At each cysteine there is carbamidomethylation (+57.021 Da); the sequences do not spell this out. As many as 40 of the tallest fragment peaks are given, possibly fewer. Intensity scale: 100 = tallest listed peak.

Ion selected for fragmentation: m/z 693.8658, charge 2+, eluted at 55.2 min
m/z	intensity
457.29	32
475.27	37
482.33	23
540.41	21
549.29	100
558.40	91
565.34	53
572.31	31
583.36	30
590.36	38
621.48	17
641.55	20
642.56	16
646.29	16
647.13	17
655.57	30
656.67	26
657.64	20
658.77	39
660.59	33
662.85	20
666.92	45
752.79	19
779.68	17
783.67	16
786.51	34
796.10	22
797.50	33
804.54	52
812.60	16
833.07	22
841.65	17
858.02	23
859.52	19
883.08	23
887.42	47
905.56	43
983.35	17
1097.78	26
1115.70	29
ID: (+27.99)-VGSPLTLTDAQTR
Conf.: 85%
Competing matches: none in contention
Mods: formylation on the N-terminus
Molecular formula: C58H99N17O22
Monoisotopic mass: 1385.7151 Da
Precursor mass error: +1.4 ppm
Matched intensity: 35%
Bonds covered: 5 of 12
Measured neutral mass: 1385.717 Da
Residues the ladder does not order: V1-S3, P4-L5, L7-T8, A10-R13
What each peak is: y4 = 475.27; b5 = 482.33; y10^2 = 558.40; b6-H2O = 565.34; b6 = 583.36; y5 = 590.36; b8 = 797.50; y7 = 804.54; y8 = 905.56; y10 = 1115.70

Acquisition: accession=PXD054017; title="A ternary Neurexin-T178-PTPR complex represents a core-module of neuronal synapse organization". Species in the dataset: Mus musculus and Rattus norvegicus. Recorded for this sample: material: brain membrane fraction; treatment: affinity purification with anti-RTN4R; method: Orbitrap Elite, CID top10. The proteins were cleaved with trypsin. MS2 resolution: low (0.5 m/z tolerance).